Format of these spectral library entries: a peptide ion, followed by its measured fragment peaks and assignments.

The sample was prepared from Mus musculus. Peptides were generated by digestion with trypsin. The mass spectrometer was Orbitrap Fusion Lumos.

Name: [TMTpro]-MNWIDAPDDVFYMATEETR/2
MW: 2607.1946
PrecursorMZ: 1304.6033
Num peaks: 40
120.08 11 imm. F
136.08 8 imm. Y
138.05 35
158.09 8 y1-NH3
168.06 8
175.12 35 y1
204.09 14
230.17 24
273.13 8
276.17 50 y2
305.21 33 whole tag
311.14 7 internal-FY
328.11 37 internal-PDD
399.15 10 internal-DAPD
399.19 12
405.21 13 y3
408.26 27 a1
427.18 16 internal-PDDV
436.25 50 b1
451.32 10
522.30 10 a2
550.30 60 b2
574.25 10 internal-PDDVF
635.30 10 y5
706.33 16 y6
708.38 51 a3
736.38 39 b3
737.31 8 internal-PDDVFY
837.38 14 y7
849.46 19 b4
964.48 50 b5
1000.44 16 y8
1035.52 23 b6
1147.50 16 y9
1202.55 7
1246.57 100 y10
1361.60 53 y11
1573.68 32 y13
1644.71 71 y14
1759.74 16 y15
ID confidence: 99%

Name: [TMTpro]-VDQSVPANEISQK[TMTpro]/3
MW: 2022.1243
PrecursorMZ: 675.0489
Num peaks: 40
120.08 11
141.10 11 internal-PA-CO
169.10 17 internal-PA
175.12 9
216.10 7 internal-QS
226.08 9
230.17 21
244.09 18 internal-DQ
283.14 40 internal-PAN
304.13 9
305.21 23 whole tag
358.70 9
376.29 10 a1
384.19 16
388.29 13
395.16 6
404.28 35 b1
412.18 55 internal-PANE
451.32 85 y1
480.24 8
519.31 43 b2
547.34 9
562.35 15 y2-NH3
579.38 20 y2
604.40 8
636.35 9
647.37 34 b3
666.41 91 y3
706.40 18 a4
716.39 63 b4-H2O
734.40 100 b4
767.39 11
779.49 18 y4
787.46 8
805.47 30 a5
815.46 32 b5-H2O
833.47 82 b5
881.43 20
1189.66 10
1193.67 25
ID confidence: 99%

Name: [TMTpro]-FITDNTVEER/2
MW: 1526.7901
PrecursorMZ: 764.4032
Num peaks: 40
110.07 5
148.87 4
155.12 4
158.09 8 y1-NH3
175.12 29 y1
200.14 26
216.10 4
228.13 11
230.17 10
287.13 4 y2-NH3
304.16 25 y2
305.21 11 whole tag
323.22 4
341.22 7
398.17 4
424.29 7 a1
451.32 6
452.28 16 b1
565.37 9 b2
602.33 4
633.32 4 y5
666.41 4 b3
730.38 4
747.36 44 y6
781.44 4 b4
782.44 4 b4 iso1
862.39 4 y7
895.48 4 b5
896.49 5
964.44 4
1074.51 18
1077.52 5
1187.60 10
1298.63 6
1300.68 8
1312.64 4
1327.64 8
1354.65 23
1371.67 100
1400.67 4
ID confidence: 99%

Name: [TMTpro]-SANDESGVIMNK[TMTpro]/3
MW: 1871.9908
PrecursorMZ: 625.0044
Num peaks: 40
110.07 15
169.13 11
175.12 15
217.14 9
230.17 43
232.18 10
245.08 9 internal-DE
305.21 42 whole tag
323.22 16
360.20 11
388.29 26
392.25 24 b1
445.71 12
451.32 62 y1
463.28 15 b2
474.22 11
548.34 13 y2-NH3
564.40 10
565.36 58 y2
577.33 29 b3
692.35 55 b4
696.40 47 y3
809.49 20 y4
821.39 18 b5
822.49 12
857.51 9
876.41 16
908.43 14 b6
947.43 17 b7-H2O
965.45 100 b7
1036.52 17 a8
1064.51 28 b8
1266.72 9
1487.87 14
1554.88 16
1558.90 28
1560.90 16
1562.91 32
1564.92 14
1716.03 60
ID confidence: 99%